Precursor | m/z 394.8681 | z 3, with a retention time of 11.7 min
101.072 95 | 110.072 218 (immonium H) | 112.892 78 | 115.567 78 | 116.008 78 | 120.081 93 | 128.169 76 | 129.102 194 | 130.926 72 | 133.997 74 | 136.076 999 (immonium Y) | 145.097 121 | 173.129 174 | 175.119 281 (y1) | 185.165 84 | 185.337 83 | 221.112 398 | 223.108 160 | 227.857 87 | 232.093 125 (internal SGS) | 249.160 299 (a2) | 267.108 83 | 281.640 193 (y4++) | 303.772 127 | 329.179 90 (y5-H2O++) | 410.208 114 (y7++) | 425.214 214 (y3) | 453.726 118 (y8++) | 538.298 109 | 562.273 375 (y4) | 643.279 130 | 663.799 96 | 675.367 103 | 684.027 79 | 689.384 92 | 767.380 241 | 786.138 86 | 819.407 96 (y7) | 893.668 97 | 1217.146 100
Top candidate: YISGSIHYSR
Conf.: firm
Modifications: none
Molecular formula: C53H79N15O16
From protein: Beta-galactosidase (GLB1, P16278)
Protein positions: 50-59
Organism: Homo sapiens
Neutral mass: 1181.582 Da

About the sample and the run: Organism(s): Homo sapiens. Proteins were subjected to digestion with trypsin. Data were collected with HCD fragmentation on Q Exactive HF.